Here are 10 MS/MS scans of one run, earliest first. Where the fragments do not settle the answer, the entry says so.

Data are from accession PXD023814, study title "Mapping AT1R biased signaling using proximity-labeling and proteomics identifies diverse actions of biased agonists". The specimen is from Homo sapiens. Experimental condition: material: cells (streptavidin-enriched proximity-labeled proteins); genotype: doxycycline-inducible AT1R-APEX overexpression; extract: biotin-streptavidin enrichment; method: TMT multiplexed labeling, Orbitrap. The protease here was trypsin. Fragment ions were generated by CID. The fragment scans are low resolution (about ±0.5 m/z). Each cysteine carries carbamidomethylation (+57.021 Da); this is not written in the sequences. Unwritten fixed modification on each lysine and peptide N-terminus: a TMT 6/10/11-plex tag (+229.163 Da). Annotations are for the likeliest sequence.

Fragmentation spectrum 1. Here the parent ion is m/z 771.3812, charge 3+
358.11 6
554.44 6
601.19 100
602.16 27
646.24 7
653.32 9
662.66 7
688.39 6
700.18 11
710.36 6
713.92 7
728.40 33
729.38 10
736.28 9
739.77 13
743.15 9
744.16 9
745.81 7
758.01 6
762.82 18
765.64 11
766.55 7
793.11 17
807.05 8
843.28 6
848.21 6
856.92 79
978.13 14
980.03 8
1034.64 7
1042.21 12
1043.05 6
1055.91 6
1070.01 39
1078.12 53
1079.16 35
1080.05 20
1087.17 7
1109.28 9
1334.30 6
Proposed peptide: not identified

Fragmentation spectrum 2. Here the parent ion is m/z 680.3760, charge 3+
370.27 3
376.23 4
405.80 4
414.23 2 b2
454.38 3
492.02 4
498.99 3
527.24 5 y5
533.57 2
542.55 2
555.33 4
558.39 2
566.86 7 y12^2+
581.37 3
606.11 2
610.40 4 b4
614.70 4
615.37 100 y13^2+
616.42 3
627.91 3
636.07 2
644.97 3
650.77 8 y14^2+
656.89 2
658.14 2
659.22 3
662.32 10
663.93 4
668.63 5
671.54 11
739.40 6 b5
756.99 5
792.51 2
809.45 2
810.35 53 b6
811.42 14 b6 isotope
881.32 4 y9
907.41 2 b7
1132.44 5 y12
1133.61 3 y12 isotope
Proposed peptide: ALPVEAPPPGPEGAPSAPR
Assignment confidence: good, 90%
Competing matches: -
Error: +0.6 ppm
Bonds covered: 7 of 18
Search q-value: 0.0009
Protein match: Protein adenylyltransferase SelO, mitochondrial (SELENOO, Q9BVL4)

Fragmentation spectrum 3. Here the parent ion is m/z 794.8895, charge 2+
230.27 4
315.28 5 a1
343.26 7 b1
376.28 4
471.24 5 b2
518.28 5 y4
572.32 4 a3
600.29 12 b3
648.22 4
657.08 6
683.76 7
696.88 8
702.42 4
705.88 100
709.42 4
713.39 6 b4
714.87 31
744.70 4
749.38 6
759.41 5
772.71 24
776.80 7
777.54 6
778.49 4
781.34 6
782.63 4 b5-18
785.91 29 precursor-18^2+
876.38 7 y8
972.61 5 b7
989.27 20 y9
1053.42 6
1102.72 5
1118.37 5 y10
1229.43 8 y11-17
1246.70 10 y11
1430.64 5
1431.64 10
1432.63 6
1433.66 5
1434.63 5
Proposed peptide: IQELSATVTTDC with a sodium ion in place of a proton (+21.982 Da); the site is not settled
Assignment confidence: good, 90%
Competing matches: -
Protein match: Thyroid receptor-interacting protein 6 (TRIP6, Q15654)

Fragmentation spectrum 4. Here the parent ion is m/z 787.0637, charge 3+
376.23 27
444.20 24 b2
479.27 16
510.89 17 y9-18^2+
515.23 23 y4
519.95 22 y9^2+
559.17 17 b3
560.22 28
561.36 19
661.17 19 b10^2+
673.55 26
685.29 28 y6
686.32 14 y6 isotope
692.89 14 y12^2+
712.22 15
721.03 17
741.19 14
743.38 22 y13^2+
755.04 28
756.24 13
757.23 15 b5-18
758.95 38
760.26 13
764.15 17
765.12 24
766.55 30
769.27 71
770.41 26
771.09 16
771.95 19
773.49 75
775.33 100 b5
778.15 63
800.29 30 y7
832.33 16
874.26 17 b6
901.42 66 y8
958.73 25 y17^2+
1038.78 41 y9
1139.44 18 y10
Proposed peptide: VN(+0.98)DTDVTNMTHTDAVNLLR
Assignment confidence: firm, 98%
Competing matches: -
Error: +0.2 ppm
Bonds covered: 11 of 18
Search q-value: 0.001
Protein match: Tyrosine-protein phosphatase non-receptor type 13 (PTPN13, Q12923)

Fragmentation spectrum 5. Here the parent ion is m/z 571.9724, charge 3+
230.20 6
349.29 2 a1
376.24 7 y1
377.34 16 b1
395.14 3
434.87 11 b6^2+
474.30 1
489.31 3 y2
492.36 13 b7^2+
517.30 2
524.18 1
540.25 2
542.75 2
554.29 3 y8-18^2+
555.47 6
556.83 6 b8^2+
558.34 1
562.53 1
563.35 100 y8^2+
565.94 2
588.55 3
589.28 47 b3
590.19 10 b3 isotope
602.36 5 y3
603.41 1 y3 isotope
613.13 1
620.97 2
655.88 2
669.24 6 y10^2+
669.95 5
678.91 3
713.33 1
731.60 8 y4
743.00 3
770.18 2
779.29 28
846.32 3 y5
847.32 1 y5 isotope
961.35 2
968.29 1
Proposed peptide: FPDAGEDELLK + a sodium ion in place of a proton (+21.982 Da) (site open)
Assignment confidence: good, 90%
Competing matches: -
Protein match: Ras GTPase-activating-like protein IQGAP1 (IQGAP1, P46940)

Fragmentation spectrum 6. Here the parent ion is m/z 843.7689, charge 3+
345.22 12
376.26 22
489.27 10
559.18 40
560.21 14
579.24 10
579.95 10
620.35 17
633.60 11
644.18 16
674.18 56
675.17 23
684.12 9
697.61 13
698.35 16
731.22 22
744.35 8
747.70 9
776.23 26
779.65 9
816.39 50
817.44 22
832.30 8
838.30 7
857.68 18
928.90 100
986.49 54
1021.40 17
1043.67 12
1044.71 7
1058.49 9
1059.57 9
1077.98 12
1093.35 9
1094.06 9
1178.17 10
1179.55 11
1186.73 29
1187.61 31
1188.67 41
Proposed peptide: unknown

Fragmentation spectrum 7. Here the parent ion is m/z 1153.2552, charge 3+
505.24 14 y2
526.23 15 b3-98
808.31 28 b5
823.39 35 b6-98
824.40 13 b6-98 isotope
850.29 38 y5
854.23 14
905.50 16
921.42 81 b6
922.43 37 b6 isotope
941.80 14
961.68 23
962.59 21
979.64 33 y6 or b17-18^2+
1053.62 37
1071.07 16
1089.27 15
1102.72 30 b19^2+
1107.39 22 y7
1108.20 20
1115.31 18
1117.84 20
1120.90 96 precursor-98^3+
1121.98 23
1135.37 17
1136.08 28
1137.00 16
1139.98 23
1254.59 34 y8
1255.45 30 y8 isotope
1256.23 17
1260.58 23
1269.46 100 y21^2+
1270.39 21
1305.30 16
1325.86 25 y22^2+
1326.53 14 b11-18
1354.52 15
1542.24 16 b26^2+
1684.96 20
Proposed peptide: RAS(+79.97)AILPGVLGSETLSNEVFQESEEEK
Assignment confidence: speculative, 25%
Competing matches: RASAILPGVLGS(+79.97)ETLSNEVFQESEEEK [speculative, 10%]; something unlisted [fair, 65%]

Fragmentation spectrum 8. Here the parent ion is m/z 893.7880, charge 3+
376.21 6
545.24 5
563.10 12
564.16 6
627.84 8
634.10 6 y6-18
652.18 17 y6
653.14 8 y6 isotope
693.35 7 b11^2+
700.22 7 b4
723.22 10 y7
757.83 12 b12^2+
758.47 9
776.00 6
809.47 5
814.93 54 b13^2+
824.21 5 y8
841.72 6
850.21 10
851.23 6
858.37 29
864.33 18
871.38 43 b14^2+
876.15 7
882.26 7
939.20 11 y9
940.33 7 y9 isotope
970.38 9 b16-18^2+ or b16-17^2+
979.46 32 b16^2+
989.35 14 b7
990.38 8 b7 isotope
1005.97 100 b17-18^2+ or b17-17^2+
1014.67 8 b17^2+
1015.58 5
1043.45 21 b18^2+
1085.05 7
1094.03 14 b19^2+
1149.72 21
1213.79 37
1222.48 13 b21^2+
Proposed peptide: EIEVDSSPSVLEILDTAGTEQFA
Assignment confidence: good, 90%
Competing matches: -
Error: +1.7 ppm
Bonds covered: 12 of 22
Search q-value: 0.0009

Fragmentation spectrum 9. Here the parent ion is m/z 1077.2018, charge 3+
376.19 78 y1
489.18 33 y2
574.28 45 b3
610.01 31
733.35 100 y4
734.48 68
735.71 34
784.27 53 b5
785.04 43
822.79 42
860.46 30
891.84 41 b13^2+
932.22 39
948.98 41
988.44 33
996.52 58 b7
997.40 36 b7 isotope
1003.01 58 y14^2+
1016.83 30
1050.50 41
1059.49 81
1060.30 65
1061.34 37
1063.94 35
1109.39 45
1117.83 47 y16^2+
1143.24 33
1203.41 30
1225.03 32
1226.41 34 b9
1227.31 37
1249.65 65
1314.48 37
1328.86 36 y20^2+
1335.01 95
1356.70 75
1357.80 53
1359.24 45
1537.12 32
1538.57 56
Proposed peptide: SQEPLPDDDEEFELPEFVEPFLK with a sodium ion in place of a proton (+21.982 Da) (unlocalised)
Assignment confidence: tentative, 40%
Competing matches: something unlisted [tentative, 60%]

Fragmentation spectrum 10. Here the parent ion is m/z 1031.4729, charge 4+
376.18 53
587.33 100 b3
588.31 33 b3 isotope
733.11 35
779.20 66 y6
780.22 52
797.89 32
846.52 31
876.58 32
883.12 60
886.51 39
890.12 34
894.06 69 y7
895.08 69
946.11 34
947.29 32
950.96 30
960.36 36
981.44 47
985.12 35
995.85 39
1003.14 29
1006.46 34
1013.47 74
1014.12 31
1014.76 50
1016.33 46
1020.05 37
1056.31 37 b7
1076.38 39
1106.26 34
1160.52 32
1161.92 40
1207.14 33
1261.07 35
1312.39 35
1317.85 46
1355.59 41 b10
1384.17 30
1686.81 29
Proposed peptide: DLEPWDAGELTANEELEALENDVSNGWDPNDMFR as its M+2 isotope
Assignment confidence: tentative, 50%
Competing matches: something unlisted [tentative, 50%]